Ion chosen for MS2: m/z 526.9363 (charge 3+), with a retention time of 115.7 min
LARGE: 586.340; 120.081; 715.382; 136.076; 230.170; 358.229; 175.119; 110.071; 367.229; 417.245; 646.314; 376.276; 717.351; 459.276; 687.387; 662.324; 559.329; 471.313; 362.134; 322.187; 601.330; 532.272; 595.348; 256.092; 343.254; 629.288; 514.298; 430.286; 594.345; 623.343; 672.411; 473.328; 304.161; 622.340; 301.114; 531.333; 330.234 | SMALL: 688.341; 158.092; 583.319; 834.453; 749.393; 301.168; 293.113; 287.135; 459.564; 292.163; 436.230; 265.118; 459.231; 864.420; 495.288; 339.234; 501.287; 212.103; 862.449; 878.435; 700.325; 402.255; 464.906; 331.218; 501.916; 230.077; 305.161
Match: (+229.16)-QIDEFANDIER
Certainty: 99%
Not ruled out: -
Modifications: a TMT 6/10/11-plex tag on the N-terminus
Formula: C65[13C]4H108N17[15N]O24
Intensity explained: 53%
Residues whose order the peaks leave open: none
Ions assigned:
imm. F	120.081
y1-NH3	158.092
y1	175.119
internal ND	230.077
cleaved tag	230.170
y2-NH3	287.135
internal AND	301.114
y2	304.161
a1	330.234
b1	358.229
y3	417.245
b2	471.313
y4	532.272
b3	586.340
y5-NH3	629.288
y5	646.314
a4	687.387
y6-NH3	700.325
b4	715.382
y6	717.351
a5	834.453
b5	862.449
y7	864.420

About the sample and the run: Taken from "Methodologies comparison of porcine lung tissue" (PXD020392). Species sampled: Sus scrofa domesticus. Conditions of this sample: material: lung tissue; tmt mix: control and hydrogen sulfide inhalation lung samples; fraction: fraction 4. Peptides were generated by digestion with trypsin. Mass spectrometer: Orbitrap Fusion Lumos. Fragmentation method: HCD.